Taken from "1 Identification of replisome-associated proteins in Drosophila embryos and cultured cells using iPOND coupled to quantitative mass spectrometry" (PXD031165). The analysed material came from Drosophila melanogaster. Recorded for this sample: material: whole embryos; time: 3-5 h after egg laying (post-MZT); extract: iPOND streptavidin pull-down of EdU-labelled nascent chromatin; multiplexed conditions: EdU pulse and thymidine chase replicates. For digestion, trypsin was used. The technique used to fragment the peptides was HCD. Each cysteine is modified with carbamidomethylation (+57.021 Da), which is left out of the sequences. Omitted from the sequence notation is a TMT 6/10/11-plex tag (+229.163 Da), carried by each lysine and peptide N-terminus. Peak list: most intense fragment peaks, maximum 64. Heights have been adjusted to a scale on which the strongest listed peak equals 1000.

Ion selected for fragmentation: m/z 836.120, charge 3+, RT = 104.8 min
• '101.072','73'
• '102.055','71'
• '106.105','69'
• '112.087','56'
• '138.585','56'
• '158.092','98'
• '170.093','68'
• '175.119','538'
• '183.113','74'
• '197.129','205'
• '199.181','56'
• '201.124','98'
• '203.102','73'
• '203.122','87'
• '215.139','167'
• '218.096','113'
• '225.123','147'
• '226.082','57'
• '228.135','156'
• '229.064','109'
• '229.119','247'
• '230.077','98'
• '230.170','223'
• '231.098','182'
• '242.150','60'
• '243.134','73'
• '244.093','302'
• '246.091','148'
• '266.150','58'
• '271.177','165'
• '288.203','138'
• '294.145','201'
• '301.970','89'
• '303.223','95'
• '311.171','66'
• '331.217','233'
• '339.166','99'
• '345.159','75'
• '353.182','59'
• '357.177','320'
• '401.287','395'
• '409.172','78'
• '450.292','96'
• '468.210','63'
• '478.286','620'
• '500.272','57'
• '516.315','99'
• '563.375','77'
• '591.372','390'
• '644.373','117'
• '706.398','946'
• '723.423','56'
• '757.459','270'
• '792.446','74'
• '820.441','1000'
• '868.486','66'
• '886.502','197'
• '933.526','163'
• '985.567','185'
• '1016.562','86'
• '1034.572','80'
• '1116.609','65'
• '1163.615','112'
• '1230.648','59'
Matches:
- TFLDNLTELNMVEIQDIIR	0.99
Monoisotopic mass: 2505.3352 Da
Backbone bonds with an ion: 18 of 18
Taxon: Drosophila melanogaster
Residues the ladder does not order: none
Fragment annotation:
  175.119 y(1)
  288.203 y(2)
  401.287 y(3)
  516.315 y(4)
  644.373 y(5)
  757.459 y(6)
  886.502 y(7)
  985.567 y(8)
  1116.609 y(9)
  1230.648 y(10)
  331.217 b(1)
  478.286 b(2)
  591.372 b(3)
  706.398 b(4)
  820.441 b(5)
  933.526 b(6)
  1034.572 b(7)
  1163.615 b(8)
  158.092 y(1)-NH3
  271.177 y(2)-NH3
  868.486 y(7)-H2O
  1016.562 b(7)-H2O
  303.223 a(1)
  450.292 a(2)
  563.375 a(3)
  792.446 a(5)
  197.129 internal LT-H2O
  201.124 internal LD-CO
  203.102 internal TE-CO
  215.139 internal LT
  218.096 internal NM-CO
  225.123 internal EL-H2O
  228.135 internal NL
  229.119 internal LD
  230.077 internal DN
  231.098 internal TE
  242.150 internal IQ
  243.134 internal EL
  244.093 internal QD
  246.091 internal NM
  339.166 internal ELN-H2O
  345.159 internal NMV
  357.177 internal ELN
  101.072 immonium Q
  102.055 immonium E
  112.087 immonium R-NH3
  230.170 whole tag